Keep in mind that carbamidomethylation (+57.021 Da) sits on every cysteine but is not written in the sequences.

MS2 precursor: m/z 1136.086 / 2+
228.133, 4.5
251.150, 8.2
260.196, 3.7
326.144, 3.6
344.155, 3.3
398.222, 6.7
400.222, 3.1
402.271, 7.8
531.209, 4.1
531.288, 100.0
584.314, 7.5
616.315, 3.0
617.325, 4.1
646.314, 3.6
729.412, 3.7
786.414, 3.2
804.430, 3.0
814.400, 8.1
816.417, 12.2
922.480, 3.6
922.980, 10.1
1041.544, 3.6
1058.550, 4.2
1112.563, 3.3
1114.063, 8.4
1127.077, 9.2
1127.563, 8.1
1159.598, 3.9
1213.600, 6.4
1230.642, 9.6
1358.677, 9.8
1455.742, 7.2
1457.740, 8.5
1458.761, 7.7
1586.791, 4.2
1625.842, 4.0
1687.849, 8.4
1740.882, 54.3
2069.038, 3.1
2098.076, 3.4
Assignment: INAERTEVQATLEAVDGLGER, probability 0.99
Modified residues: none; Chemical formula: C94H159N29O36; Matched intensity: 78%; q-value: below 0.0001; Protein: Uncharacterized protein (LMXM_06_0330, E9AKR1); Protein positions: 860-880; Taxon: Leishmania mexicana; Observed mass: 2270.157 Da
Ion assignments:
228.133, 4.5 "b2"
251.150, 8.2 "?"
260.196, 3.7 "?"
326.144, 3.6 "?"
344.155, 3.3 "y3-NH3"
398.222, 6.7 "?"
400.222, 3.1 "?"
402.271, 7.8 "?"
531.209, 4.1 "?"
531.288, 100.0 "y5"
584.314, 7.5 "b5"
616.315, 3.0 "?"
617.325, 4.1 "?"
646.314, 3.6 "y6"
729.412, 3.7 "?"
786.414, 3.2 "a7"
804.430, 3.0 "b15-H2O++"
814.400, 8.1 "b7"
816.417, 12.2 "y8"
922.480, 3.6 "y17++"
922.980, 10.1 "?"
1041.544, 3.6 "b9"
1058.550, 4.2 "y10"
1112.563, 3.3 "b10"
1114.063, 8.4 "?"
1127.077, 9.2 "precursor-H2O++"
1127.563, 8.1 "precursor-NH3++"
1159.598, 3.9 "y11"
1213.600, 6.4 "b11"
1230.642, 9.6 "y12"
1358.677, 9.8 "y13"
1455.742, 7.2 "b13"
1457.740, 8.5 "y14"
1458.761, 7.7 "?"
1586.791, 4.2 "y15"
1625.842, 4.0 "b15"
1687.849, 8.4 "y16"
1740.882, 54.3 "b16"
2069.038, 3.1 "?"
2098.076, 3.4 "?"

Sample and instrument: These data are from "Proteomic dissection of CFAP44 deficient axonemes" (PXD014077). Taxon: Leishmania mexicana MHOM/GT/2001/U1103. Sample details: strain: MHOM/GT/2001/U1103 Cas9 T7; material: flagellar skeletons (axonemes) of promastigotes; genotype: parental (Cas9 T7); extract: detergent- and salt-insoluble flagellar skeleton fraction. Cleavage enzyme: trypsin. Recorded with HCD fragmentation (instrument: Q Exactive).